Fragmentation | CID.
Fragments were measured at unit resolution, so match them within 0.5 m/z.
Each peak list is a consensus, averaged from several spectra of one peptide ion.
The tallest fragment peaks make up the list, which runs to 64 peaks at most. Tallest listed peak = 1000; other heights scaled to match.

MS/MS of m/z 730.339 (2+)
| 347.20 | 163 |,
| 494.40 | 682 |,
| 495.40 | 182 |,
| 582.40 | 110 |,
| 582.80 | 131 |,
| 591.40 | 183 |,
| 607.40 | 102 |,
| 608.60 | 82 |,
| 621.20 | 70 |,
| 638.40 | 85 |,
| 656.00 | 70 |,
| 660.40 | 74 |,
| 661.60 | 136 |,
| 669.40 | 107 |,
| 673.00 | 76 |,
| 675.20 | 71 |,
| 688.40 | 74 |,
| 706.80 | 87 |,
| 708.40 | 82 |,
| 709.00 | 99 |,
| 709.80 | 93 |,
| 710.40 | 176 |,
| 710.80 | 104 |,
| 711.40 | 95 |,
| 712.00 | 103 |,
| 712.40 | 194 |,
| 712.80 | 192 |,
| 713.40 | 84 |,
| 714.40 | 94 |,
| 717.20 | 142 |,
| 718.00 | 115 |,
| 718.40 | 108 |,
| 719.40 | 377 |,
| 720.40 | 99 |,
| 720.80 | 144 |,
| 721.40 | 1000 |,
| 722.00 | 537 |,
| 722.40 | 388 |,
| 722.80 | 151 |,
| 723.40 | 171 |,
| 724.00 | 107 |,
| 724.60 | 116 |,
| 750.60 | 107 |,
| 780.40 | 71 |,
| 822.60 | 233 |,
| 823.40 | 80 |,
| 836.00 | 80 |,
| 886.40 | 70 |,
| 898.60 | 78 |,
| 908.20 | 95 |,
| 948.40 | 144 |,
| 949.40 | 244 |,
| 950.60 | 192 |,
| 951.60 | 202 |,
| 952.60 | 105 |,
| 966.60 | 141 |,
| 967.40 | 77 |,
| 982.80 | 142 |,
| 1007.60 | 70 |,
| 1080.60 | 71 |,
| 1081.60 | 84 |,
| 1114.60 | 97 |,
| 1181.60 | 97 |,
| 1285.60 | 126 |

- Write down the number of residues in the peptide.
  A total of 12 residues.

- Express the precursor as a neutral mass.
  M = (m/z − 1.00728) × 2 = 1458.663 Da.

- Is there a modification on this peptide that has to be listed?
  No, there is none to report.

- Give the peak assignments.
  * 347.20 = y3 +ATR
* 494.40 = y4 +F
* 607.40 = y5 +I
* 708.40 = y6 +T
* 822.60 = y7 +N
* 951.60 = y8 +E
* 1080.60 = y9 +E
* 1181.60 = y10 +T
* 591.40 = y10²⁺
* 673.00 = y11²⁺ +Y
* 638.40 = b5
* 966.60 = b8 +NTI
* 1285.60 = b11 +FAT
* 948.40 = b8-H2O
* 949.40 = b8-NH3
* 721.40 = p-H2O²⁺
* 495.40 = y4 isotope
* 823.40 = y7 isotope
* 952.60 = y8 isotope
* 967.40 = b8 isotope

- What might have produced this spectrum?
  DYTEENTIFATR
Confidence: 0.99

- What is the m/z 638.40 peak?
  m/z 638.40 is b5: the first 5 residues (DYTEE), charge 1+.

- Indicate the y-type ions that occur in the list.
  y3, y4, y5, y6, y7, y8, y9, y10 and y11.